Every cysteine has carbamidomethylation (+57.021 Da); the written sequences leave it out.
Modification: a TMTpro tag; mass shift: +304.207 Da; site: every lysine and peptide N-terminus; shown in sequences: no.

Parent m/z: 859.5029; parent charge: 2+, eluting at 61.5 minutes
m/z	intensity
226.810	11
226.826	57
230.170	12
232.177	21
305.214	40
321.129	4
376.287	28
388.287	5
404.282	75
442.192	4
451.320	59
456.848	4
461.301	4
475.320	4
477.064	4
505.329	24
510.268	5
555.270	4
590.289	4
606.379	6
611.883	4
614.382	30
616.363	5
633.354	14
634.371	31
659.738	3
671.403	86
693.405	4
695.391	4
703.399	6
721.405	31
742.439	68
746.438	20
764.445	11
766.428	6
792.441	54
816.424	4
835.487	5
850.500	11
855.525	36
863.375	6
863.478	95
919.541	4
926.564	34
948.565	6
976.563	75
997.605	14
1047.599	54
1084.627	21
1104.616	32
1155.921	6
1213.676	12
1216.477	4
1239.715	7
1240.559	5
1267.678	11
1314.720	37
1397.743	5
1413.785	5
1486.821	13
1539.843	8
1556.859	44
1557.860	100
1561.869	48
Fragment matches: 451.320 -> y1+ | 614.382 -> y2+ | 671.403 -> y3+ | 742.439 -> y4+ | 855.525 -> y5+ | 926.564 -> y6+ | 997.605 -> y7+ | 1084.627 -> y8+ | 1213.676 -> y9+ | 1314.720 -> y10+ | 404.282 -> b1+ | 505.329 -> b2+ | 634.371 -> b3+ | 721.405 -> b4+ | 792.441 -> b5+ | 863.478 -> b6+ | 976.563 -> b7+ | 1047.599 -> b8+ | 1104.616 -> b9+ | 1267.678 -> b10+ | 616.363 -> b3-H2O+ | 703.399 -> b4-H2O+ | 376.287 -> a1+ | 606.379 -> a3+ | 693.405 -> a4+ | 764.445 -> a5+ | 835.487 -> a6+ | 948.565 -> a7+ | 850.500 -> prec-H2O++ | 305.214 -> intact tag
ID: VTESAALAGYK
Chance of being right: 0.99
Formula: C65[13C]14H130N14[15N]4O23; Backbone bonds with an ion: 10 of 10; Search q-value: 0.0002; Observed mass: 1716.991 Da

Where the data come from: Cleaved with trypsin. For these measurements the instrument was Orbitrap Fusion Lumos.